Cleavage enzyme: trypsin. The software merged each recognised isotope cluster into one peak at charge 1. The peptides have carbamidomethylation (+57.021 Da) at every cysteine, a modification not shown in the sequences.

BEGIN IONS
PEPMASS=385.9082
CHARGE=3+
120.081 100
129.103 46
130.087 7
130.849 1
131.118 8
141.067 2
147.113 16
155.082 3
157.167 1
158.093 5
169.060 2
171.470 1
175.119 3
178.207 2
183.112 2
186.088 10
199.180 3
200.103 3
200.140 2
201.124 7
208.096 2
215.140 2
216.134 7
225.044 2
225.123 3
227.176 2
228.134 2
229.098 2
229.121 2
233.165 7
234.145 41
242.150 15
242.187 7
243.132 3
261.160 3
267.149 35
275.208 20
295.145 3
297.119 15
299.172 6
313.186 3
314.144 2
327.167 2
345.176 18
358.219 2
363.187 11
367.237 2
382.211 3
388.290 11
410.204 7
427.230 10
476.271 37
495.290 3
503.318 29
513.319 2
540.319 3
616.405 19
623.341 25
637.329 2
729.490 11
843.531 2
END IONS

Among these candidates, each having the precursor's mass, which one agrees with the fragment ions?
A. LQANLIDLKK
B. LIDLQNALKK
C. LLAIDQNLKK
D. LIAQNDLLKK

Answer: A
Matched b and y ion counts: 11 for A, 4 for B, 4 for C and 6 for D.

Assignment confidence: 99%
Peak labels: 129.10 (y1-H2O); 503.32 (y4); 275.21 (y2); 616.41 (y5); 147.11 (y1); 242.15 (b2); 729.49 (y6); 388.29 (y3); 427.23 (b4); 410.20 (b4-NH3); 130.09 (y1-NH3); 299.17 (int ANL); 225.12 (b2-NH3); 540.32 (b5); 313.19 (b3); 314.14 (int QAN); 843.53 (y7)